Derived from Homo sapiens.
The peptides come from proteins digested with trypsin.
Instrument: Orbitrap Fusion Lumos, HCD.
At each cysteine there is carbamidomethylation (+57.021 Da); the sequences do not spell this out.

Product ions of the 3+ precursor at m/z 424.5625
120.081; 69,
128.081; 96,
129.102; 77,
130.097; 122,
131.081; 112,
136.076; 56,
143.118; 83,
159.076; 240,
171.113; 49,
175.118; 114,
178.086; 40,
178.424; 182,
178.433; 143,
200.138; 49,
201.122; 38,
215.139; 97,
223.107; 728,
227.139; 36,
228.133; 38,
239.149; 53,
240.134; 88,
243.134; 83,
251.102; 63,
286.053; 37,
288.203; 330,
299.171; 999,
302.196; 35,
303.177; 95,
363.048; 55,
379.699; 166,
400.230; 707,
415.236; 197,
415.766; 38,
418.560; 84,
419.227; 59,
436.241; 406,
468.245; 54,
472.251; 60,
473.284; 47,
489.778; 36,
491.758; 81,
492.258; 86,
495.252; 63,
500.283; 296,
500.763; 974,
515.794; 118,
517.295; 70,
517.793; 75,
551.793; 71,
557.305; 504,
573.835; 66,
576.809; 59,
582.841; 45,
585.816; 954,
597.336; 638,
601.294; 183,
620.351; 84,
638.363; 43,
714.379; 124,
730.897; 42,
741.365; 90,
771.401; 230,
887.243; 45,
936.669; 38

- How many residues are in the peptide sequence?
  12 residues in total.

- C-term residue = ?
  The residue is arginine (R).

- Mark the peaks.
  y1 175.118 | y3 303.177 | y4 400.230 | y7^2+ 379.699 | y8^2+ 436.241 | y9^2+ 500.763 | y10^2+ 557.305 | y11^2+ 585.816 | b2 159.076 | y7-NH3 741.365 | y9-H2O^2+ 491.758 | y11-H2O^2+ 576.809 | a2 131.081 | parent-H2O^3+ 418.560 | int. GL-CO 143.118 | int. GL 171.113 | int. LS 201.122 | int. LE-CO 215.139 | int. LE 243.134 | int. LSRD 472.251 | y9-H2O^2+ M+1 492.258

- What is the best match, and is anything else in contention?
  TGLELSRDPAGR, probability 0.99